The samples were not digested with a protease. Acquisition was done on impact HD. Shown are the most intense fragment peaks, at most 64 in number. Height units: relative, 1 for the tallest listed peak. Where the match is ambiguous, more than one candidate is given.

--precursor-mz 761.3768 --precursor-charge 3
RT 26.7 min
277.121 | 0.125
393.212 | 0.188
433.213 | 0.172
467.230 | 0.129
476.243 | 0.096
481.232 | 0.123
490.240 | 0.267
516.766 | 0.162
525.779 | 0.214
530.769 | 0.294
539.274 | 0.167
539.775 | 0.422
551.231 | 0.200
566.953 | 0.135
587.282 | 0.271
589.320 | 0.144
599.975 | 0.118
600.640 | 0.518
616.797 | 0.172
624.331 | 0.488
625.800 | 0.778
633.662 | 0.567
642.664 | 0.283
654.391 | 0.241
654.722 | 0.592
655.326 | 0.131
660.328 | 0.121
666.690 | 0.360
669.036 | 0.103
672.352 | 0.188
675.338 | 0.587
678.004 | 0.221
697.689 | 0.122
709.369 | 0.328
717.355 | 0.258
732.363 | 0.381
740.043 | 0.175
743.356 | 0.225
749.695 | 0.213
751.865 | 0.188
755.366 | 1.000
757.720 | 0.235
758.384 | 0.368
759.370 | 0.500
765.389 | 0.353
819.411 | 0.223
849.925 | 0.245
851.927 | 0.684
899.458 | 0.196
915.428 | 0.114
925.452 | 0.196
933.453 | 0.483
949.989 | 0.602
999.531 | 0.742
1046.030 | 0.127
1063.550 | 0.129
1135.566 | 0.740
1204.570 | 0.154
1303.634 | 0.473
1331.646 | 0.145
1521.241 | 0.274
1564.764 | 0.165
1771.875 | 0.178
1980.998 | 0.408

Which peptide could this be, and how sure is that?
YSHYKQATVGDVNTERPGM(ox)L [95%]

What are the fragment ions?
mz,ion
433.213,y4
589.320,y5
819.411,y7
933.453,y8
467.230,y8^2
516.766,y9^2
1204.570,y11
1303.634,y12
678.004,y18^3
551.231,b4
490.240,b8^2
539.775,b9^2
1135.566,b10
625.800,b11^2
675.338,b12^2
732.363,b13^2
1564.764,b14
925.452,b16^2
481.232,b8-18^2
530.769,b9-18^2
616.797,b11-18^2
1331.646,b12-18
740.043,prec-64^3
755.366,prec-18^3